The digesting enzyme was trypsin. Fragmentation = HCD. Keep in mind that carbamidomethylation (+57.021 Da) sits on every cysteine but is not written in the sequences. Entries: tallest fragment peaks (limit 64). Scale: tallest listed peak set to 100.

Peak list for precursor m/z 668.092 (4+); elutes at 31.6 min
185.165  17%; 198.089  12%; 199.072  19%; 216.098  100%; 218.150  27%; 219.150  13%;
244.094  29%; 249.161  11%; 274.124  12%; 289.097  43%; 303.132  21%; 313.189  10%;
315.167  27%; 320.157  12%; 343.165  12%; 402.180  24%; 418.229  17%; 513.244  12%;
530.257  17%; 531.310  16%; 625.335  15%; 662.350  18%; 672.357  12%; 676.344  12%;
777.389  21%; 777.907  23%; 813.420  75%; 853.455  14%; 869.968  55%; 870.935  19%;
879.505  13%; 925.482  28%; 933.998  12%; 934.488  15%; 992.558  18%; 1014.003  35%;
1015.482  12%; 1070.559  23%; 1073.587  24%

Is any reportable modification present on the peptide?
None.

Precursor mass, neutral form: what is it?
2668.339 Da, i.e. (m/z − 1.00728) × 4.

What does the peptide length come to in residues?
24 residues.

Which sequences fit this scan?
- TNSQVICQIACAHIEGDKILAEAK (prob. 0.99)

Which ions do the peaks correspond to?
b2-H2O at 198.089; b2-NH3 at 199.072; b2 at 216.098; y2 at 218.150; internal IC at 274.124; internal CQ at 289.097; b3 at 303.132; internal QIA at 313.189; internal SQV at 315.167; internal ICQ at 402.180; y4 at 418.229; b5 at 530.257; y5 at 531.310; b6-H2O at 625.335; y18^3 at 676.344; y14^2 at 777.907; y15^2 at 813.420; y16^2 at 869.968; y17-NH3^2 at 925.482; y17^2 at 933.998; y18^2 at 1014.003; y19^2 at 1070.559; y10 at 1073.587

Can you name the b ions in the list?
b2, b3 and b5.

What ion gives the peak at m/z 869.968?
The annotation at m/z 869.968 is y16^2, which stands for the last 16 residues (IACAHIEGDKILAEAK), charge 2+.

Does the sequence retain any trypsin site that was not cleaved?
1 skipped, after K18.